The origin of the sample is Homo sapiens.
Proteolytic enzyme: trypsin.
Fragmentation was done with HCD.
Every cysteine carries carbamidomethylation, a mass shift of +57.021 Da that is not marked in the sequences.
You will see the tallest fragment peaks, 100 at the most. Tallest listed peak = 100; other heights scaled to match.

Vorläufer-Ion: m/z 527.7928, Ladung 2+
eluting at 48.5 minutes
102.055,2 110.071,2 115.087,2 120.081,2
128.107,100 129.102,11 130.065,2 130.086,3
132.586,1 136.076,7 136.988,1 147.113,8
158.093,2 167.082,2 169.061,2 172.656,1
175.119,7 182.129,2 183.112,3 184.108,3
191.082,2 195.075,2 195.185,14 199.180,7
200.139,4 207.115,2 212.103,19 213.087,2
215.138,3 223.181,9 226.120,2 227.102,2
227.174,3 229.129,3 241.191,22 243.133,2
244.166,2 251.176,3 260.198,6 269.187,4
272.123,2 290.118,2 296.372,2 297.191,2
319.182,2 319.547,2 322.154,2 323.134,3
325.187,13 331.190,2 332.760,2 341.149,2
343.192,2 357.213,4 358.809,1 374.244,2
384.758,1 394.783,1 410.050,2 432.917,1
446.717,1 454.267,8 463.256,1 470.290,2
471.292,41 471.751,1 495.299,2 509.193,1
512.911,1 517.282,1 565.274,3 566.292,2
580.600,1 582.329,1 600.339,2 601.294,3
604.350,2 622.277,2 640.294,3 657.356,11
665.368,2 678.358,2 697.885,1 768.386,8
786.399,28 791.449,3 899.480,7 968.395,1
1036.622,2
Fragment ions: 147.113 y1, 260.198 y2, 374.244 y3, 471.292 y4, 600.339 y5, 657.356 y6, 786.399 y7, 899.480 y8, 269.187 b2, 129.102 y1-H2O, 130.086 y1-NH3, 357.213 y3-NH3, 454.267 y4-NH3, 582.329 y5-H2O, 768.386 y7-H2O, 251.176 b2-H2O, 128.107 a1, 241.191 a2, 184.108 PN-CO internal, 212.103 PN internal, 215.138 IE-CO internal, 227.102 EP internal, 243.133 IE internal, 325.187 PNL internal, 102.055 E immonium
What it could be:
1. (+42.01)-IIEGEPNLK | almost certain, 99%
Chemical formula: C47H79N11O16
Monoisotopic mass: 1053.5706 Da
Intensity explained: 66%
Species: Homo sapiens
Observed mass: 1053.571 Da